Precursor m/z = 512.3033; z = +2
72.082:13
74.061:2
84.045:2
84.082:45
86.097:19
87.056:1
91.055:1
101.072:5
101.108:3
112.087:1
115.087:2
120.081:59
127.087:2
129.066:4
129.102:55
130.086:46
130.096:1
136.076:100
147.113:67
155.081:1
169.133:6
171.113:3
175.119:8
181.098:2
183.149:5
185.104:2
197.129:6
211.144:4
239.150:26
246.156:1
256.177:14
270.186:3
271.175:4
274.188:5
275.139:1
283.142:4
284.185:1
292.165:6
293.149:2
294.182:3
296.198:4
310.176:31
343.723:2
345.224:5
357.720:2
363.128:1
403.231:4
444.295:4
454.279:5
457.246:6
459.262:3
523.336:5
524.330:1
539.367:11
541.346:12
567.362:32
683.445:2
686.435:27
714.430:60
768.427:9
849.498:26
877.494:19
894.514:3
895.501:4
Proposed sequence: VRPTLFYK, probability 0.99
Calculated monoisotopic mass: 1022.5913 Da
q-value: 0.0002
Protein match: TIGR04551 family protein (MXAN_5931, Q1CZV5)
Position in protein: 180-187
Taxon: Myxococcus xanthus
Assignments:
  136.076 imm Y
  147.113 y1
  714.430 b6
  120.081 imm F
  129.102 y1-H2O
  130.086 y1-NH3
  84.082 imm K-NH3
  567.362 b5
  310.176 y2
  686.435 a6
  239.150 b2-NH3
  849.498 a7
  86.097 imm L/I
  877.494 b7
  256.177 b2
  72.082 imm V
  539.367 a5
  768.427 y6
  457.246 y3
  292.165 y2-H2O
  454.279 b4
  101.108 imm K
  459.262 internal PTLF
  293.149 y2-NH3
  74.061 imm T
  357.720 b6^2
  284.185 b5^2
  112.087 imm R-NH3

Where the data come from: Sample source (organism): Myxococcus xanthus DK 1622. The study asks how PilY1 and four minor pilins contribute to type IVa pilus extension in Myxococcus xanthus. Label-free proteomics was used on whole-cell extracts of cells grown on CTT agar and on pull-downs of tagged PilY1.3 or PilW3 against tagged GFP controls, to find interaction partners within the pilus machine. Sample details: strain: DK1622 derivative. Protease used: trypsin. MS/MS acquired on Q Exactive.